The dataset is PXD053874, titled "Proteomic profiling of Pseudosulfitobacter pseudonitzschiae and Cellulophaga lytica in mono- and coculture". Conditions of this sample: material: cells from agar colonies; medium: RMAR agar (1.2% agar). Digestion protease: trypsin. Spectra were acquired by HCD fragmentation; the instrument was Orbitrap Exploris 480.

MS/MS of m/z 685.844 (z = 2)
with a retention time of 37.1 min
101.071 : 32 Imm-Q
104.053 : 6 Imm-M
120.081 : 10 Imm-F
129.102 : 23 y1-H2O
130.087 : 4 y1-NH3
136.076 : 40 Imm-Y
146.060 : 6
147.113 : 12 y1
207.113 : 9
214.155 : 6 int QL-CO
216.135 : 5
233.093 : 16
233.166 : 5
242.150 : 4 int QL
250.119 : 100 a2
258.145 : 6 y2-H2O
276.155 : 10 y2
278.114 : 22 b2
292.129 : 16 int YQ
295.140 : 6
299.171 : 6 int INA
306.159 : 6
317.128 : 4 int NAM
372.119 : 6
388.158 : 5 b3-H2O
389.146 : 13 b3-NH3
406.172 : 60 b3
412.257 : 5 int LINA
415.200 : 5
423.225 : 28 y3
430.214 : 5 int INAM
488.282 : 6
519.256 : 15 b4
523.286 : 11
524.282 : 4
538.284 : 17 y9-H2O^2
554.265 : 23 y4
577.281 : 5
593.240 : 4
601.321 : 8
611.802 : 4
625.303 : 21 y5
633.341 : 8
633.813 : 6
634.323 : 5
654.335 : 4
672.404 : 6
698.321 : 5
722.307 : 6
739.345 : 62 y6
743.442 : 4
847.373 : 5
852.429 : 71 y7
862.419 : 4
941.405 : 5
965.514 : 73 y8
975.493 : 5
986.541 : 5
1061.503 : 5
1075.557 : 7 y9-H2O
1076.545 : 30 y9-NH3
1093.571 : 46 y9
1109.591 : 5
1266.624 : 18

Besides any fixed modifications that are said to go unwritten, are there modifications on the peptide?
None to report.

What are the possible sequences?
NYQLINAMFEK (0.99)

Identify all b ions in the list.
b2, b3 and b4.

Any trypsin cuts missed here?
Zero missed sites.

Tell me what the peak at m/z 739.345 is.
m/z 739.345 is labelled y6, which refers to the last 6 residues (NAMFEK), charge 1+.

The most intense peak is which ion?
Ion: a2. m/z: 250.119. Corresponds to the first 2 residues (NY), charge 1+, minus CO.